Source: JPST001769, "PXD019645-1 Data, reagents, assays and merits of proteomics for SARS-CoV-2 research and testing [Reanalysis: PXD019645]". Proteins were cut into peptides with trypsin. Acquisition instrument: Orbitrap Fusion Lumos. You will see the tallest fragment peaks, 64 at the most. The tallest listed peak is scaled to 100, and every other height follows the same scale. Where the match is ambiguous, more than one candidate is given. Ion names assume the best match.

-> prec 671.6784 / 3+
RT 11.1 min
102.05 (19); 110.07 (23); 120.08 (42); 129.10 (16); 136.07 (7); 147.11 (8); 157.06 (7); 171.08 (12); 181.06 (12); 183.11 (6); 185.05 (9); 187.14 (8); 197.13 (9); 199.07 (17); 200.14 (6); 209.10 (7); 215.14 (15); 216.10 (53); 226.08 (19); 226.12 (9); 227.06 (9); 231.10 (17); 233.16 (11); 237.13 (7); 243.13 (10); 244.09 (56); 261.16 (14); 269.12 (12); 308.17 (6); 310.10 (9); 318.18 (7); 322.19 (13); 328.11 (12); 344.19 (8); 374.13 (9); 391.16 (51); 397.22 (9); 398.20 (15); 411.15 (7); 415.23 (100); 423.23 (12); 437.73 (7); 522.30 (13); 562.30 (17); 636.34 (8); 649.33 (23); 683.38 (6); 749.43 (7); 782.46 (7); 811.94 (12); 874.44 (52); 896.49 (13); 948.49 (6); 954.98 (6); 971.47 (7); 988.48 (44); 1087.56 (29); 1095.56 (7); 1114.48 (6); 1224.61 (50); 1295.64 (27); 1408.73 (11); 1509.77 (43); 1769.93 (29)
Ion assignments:
- y1 +K, 147.11
- y2 +N, 261.16
- y3 +G, 318.18
- y4 +P, 415.23
- y5 +F, 562.30
- y6 +S, 649.33
- y8 +PQ, 874.44
- y8^2+, 437.73
- y9 +N, 988.48
- y10 +V, 1087.56
- y11 +H, 1224.61
- y12 +A, 1295.64
- y13 +L, 1408.73
- y14 +T, 1509.77
- y15^2+ +I, 811.94
- y16 +F, 1769.93
- b2 +NE, 244.09
- b3 +F, 391.16
- y1-18, 129.10
- y4-18, 397.22
- y4-17, 398.20
- y9-17, 971.47
- b2-18, 226.08
- b2-17, 227.06
- b3-17, 374.13
- a2, 216.10
- int. IT-28, 187.14
- int. IT-18, 197.13
- int. AH, 209.10
- int. IT, 215.14
- int. PQ, 226.12
- int. HV, 237.13
- int. PGN, 269.12
- int. AHV, 308.17
- int. LAH, 322.19
- int. TLAH, 423.23
- E immonium, 102.05
- H immonium, 110.07
- F immonium, 120.08
Matches: {"NEFITLAHVNPQSFPGNK": "99%"}
Monoisotopic mass: 2012.0116 Da
Mass error: +0.9 ppm
Matched intensity: 80%
Backbone bonds with an ion: 15 of 17
Order not fixed by the main ion series: N1-E2, P11-Q12